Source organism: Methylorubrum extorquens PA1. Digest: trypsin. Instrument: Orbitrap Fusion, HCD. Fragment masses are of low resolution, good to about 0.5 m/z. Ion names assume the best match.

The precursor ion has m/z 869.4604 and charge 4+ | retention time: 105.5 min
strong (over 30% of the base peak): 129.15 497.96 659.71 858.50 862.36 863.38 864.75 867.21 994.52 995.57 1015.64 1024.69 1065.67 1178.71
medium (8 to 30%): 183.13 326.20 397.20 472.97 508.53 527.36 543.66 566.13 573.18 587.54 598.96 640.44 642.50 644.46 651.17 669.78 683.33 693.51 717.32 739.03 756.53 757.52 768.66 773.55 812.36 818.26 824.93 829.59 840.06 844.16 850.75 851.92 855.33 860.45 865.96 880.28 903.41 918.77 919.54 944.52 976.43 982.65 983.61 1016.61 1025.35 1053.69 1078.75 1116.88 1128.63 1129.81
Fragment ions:
- 397.20: y3+ +HLK
- 640.44: y6+ +GAD
- 994.52: y10+
- 497.96: y10++
- 1065.67: y11+ +A
- 1178.71: y12+ +L
- 683.33: y20+++
- 1116.88: y22++ +GQ
- 829.59: b7+
- 944.52: b8+ +D
- 472.97: b8++
- 1015.64: b9+ +A
- 508.53: b9++
- 1128.63: b10+ +L
- 129.15: y1-H2O+
- 651.17: b12++ or y19+++
- 995.57: y10+ M+1
- 1016.61: b9+ M+1
- 1129.81: b10+ M+1
Putative peptide: LEKPVDFDALDGQPIDVAFLLLAPEGAGADHLK, probable
Mods: none | Chemical formula: C159H248N38O49 | Calculated monoisotopic mass: 3473.8082 Da | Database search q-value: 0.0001 | Measured neutral mass: 3473.812 Da